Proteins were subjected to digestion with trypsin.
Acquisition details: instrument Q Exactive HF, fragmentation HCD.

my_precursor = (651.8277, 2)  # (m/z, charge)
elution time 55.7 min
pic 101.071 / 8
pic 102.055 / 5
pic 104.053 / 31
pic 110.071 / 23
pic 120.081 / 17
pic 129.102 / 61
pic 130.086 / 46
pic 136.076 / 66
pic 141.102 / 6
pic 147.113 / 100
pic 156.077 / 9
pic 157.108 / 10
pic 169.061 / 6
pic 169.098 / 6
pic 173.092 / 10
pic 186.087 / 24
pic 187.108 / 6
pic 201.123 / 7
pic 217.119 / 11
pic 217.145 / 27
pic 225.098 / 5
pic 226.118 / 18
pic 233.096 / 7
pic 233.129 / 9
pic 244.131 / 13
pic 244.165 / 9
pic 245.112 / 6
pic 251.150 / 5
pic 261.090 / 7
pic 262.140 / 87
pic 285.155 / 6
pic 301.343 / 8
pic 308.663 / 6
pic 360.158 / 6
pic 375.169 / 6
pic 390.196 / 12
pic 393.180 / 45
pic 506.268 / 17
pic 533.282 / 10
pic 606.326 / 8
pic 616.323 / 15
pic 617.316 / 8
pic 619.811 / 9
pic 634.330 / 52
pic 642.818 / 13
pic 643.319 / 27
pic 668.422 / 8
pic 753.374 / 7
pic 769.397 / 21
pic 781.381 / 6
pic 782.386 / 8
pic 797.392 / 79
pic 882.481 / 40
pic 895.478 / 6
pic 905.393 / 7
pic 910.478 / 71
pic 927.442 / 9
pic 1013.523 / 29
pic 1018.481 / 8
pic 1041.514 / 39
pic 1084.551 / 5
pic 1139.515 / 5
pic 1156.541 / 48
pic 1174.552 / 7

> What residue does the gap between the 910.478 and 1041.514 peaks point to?
The difference is 131.036, which corresponds to methionine (M), residue mass 131.040.

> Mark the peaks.
y1 +K = 147.113; y2 +D = 262.140; y3 +M = 393.180; y4 +L = 506.268; b5 = 533.282; b6 +T = 634.330; b7 +Y = 797.392; b8 +L = 910.478; b9 +M = 1041.514; b10 +D = 1156.541; y1-H2O = 129.102; y1-NH3 = 130.086; y2-H2O = 244.131; y2-NH3 = 245.112; y3-H2O = 375.169; b6-H2O = 616.323; b6-H2O^2 = 308.663; b7-H2O^2 = 390.196; b10-NH3 = 1139.515; a7 = 769.397; a8 = 882.481; a9 = 1013.523; prec-H2O^2 = 642.818; prec-NH3^2 = 643.319; internal AT = 173.092; internal LMD = 360.158; imm. M = 104.053; imm. F = 120.081; imm. Y = 136.076

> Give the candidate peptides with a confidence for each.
{"RFSAATYLMDK": 0.99}

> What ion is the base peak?
m/z 147.113 represents y1, namely the last residue (K), charge 1+.

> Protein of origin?
Rab3 GTPase-activating protein non-catalytic subunit (Rab3gap2, Q8BMG7), residues 1043 to 1053.